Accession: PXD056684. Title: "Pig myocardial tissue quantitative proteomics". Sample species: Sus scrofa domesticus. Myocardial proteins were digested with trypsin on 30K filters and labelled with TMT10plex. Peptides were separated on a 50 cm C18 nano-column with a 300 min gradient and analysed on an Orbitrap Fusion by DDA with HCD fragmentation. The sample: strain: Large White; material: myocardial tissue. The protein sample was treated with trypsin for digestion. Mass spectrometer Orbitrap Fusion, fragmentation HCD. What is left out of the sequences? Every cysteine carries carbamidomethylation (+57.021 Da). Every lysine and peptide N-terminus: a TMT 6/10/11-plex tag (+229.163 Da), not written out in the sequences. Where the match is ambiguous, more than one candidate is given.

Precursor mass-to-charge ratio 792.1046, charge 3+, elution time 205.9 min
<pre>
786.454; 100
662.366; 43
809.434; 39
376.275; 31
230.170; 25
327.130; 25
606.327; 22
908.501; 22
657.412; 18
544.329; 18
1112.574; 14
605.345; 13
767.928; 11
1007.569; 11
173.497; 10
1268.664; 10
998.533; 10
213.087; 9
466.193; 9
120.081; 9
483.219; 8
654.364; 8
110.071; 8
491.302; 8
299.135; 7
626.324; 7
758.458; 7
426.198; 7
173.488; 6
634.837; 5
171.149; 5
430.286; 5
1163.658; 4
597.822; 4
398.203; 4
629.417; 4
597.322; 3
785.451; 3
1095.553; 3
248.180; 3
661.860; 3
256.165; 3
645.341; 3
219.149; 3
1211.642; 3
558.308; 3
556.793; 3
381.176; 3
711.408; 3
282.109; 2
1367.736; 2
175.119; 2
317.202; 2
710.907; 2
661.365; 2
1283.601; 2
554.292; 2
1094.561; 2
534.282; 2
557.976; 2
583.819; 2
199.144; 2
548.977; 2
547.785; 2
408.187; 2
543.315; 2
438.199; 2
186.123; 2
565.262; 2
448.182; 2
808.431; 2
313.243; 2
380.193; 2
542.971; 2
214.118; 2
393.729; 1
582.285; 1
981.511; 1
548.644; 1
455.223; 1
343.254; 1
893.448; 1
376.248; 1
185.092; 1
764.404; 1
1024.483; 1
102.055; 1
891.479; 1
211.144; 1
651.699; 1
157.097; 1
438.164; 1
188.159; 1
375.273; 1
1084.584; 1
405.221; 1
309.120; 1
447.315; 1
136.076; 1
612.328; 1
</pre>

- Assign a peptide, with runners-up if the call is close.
  SLNLEPDNVGVVVFGNDK [near certain]

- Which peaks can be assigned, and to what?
  376.275 y1 +K | 491.302 y2 +D | 605.345 y3 +N | 662.366 y4 +G | 809.434 y5 +F | 405.221 y5^2 | 908.501 y6 +V | 1007.569 y7 +V | 1163.658 y9 +GV | 317.202 b1 +S | 430.286 b2 +L | 544.329 b3 +N | 657.412 b4 +L | 786.454 b5 +E | 998.533 b7 +PD | 1112.574 b8 +N | 1211.642 b9 +V | 1268.664 b10 +G | 1367.736 b11 +V | 645.341 y4-17 | 891.479 y6-17 | 981.511 b7-17 | 1094.561 b8-18 | 1095.553 b8-17 | 629.417 a4 | 758.458 a5 | 1084.584 a8 | 157.097 int. VG | 171.149 int. VV-28 | 185.092 int. PD-28 | 186.123 int. NV-28 | 199.144 int. VV | 213.087 int. PD | 214.118 int. NV | 256.165 int. VGV | 327.130 int. PDN | 426.198 int. PDNV | 483.219 int. PDNVG | 582.285 int. PDNVGV | 102.055 imm. E | 120.081 imm. F | 230.170 cleaved tag